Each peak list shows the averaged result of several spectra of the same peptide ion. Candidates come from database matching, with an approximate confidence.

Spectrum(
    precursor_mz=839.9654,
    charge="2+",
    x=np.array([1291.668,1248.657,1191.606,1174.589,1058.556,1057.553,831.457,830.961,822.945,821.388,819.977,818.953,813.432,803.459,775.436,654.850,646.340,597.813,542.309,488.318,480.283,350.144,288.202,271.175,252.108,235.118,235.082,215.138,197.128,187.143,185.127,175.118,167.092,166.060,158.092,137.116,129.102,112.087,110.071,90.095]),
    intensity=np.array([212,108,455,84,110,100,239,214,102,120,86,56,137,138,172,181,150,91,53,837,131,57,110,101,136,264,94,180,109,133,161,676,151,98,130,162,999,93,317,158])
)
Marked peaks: 175.118 [y1], 288.202 [y2], 488.318 [y4], 803.459 [y7], 480.283 [y8^2], 654.850 [y11^2], 775.436 [y13^2], 1191.606 [b10], 158.092 [y1-17], 271.175 [y2-17], 1057.553 [y9-17], 597.813 [y10-17^2], 1291.668 [y11-17], 646.340 [y11-17^2], 1174.589 [b10-17], 215.138 [a2], 830.961 [precursor-18^2], 235.118 [PH internal], 350.144 [PHD internal], 110.071 [imm H], 112.087 [imm R-17], 831.457 [precursor-18^2+i], 1058.556 [y9-17+i]
Candidate: ELKPHDRTVDVTIR (confident, 99%)
Molecular formula: C72H123N23O23
Theoretical neutral mass: 1677.9162 Da
Intensity explained: 64%
From protein: Aerobic respiration control protein ArcA (arcA, P0A9Q1)
Protein positions: 193-206
Organism: Escherichia coli
Order not shown by the fragments: L2-K3, P4-D6, T8-D10, V11-T12

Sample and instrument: The origin of the sample is Escherichia coli. Peptide fragmentation: HCD.